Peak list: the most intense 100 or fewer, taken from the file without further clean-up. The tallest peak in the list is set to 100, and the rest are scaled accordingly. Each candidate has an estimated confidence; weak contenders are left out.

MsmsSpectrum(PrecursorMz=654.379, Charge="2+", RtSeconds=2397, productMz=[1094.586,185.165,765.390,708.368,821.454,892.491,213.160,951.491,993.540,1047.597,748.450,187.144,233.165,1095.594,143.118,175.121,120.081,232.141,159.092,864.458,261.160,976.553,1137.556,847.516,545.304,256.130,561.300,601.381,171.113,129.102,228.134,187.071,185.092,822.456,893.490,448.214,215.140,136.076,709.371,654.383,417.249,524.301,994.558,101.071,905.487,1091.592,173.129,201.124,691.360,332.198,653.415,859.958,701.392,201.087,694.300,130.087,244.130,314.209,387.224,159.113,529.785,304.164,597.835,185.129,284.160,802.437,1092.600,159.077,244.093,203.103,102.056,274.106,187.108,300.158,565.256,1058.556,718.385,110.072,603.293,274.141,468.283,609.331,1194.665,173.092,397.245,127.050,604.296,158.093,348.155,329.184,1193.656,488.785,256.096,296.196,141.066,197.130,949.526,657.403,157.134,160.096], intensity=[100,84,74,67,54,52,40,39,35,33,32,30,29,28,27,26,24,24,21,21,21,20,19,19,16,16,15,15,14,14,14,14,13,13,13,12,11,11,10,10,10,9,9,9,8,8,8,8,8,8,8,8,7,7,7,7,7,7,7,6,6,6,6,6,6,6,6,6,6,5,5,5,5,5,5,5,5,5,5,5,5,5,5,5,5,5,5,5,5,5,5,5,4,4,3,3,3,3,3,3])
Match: LFAEVFGQIKR, 0.98
Modified residues: none
Bonds covered: 7 of 10
Precursor neutral mass: 1306.743 Da
Order not fixed by the main ion series: G7-K10
Annotated peaks:
mz,ion
101.071,imm(Q)
102.056,imm(E)
120.081,imm(F)
158.093,y1-NH3+
175.121,y1+
233.165,a2+
261.160,b2+
332.198,b3+
488.785,y8++
524.301,y9++
597.835,y10++
601.381,y5+
654.383,precursor++
748.450,y6+
847.516,y7+
976.553,y8+
1047.597,y9+
1194.665,y10+
Likely co-fragmented peptide: LVTTALYQLER, charge 2, m/z 653.87; its peaks: b2+ 213.160, y2+ 304.164, b3+ 314.209, y3+ 417.249, y4+ 545.304, y5+ 708.368, y6+ 821.454, y7+ 892.491, y8+ 993.540, y9+ 1094.586, y10+ 1193.656

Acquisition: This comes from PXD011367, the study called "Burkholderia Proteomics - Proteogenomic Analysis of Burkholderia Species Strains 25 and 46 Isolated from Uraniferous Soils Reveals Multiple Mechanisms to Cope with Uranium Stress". Sample species: Burkholderia sp. H5.7(2011). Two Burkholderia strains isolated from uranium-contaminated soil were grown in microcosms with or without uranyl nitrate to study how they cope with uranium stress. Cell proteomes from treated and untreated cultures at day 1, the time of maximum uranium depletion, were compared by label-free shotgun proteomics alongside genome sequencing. Experimental condition: strain: SRS-46; genome: SAMN08567954; material: cells; treatment: untreated (no uranium); dose: 0 µM uranium; time: 1 day; medium: 4 M medium with 0.04% yeast extract. The peptides result from digestion with trypsin. Spectra from Q Exactive.